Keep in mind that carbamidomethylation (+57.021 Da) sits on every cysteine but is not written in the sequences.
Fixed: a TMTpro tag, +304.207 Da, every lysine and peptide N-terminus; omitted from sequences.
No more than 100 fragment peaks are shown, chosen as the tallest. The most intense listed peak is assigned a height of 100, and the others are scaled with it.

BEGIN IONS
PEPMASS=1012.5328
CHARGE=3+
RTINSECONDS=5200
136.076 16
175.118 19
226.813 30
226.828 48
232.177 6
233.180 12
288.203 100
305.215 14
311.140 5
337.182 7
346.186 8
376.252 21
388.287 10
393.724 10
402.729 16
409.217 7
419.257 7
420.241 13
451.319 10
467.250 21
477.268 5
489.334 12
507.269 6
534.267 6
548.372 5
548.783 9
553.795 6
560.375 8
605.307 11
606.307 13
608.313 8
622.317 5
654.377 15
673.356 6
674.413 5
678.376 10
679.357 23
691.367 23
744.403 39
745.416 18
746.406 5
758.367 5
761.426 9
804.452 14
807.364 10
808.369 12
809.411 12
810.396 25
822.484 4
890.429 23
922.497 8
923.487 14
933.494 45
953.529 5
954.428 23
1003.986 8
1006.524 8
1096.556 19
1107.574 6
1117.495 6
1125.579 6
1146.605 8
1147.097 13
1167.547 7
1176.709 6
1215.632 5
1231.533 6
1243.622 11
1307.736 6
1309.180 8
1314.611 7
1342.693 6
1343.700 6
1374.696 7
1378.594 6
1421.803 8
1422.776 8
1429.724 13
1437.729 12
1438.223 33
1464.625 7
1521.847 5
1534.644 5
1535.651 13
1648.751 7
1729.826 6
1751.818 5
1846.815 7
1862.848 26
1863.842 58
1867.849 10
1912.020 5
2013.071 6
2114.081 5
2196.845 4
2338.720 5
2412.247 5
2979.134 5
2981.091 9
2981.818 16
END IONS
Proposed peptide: N(+0.98)STAMLTTFNEVNMKPIMDLR
Conf.: very high
Modifications: deamidation on N1; Theoretical neutral mass: 3034.5787 Da; Precursor mass error: -0.7 ppm; Observed mass: 3034.577 Da
Matched peaks: [(175.12, "y1+"), (288.20, "y2+"), (305.22, "intact tag"), (420.24, "b1+"), (507.27, "b2+"), (534.27, "y4+"), (608.31, "b3+"), (654.38, "y8++"), (679.36, "b4+"), (744.40, "y6+"), (810.40, "b5+"), (923.49, "b6+"), (1006.52, "y14++"), (1107.57, "b8-H2O+"), (1125.58, "b8+"), (1146.61, "b15++"), (1147.10, "b15++ iso1"), (1176.71, "y7+"), (1307.74, "y8+"), (1374.70, "b19++"), (1421.80, "y9+")]

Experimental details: Enzymatic digestion was performed using trypsin. Measured on Orbitrap Fusion Lumos.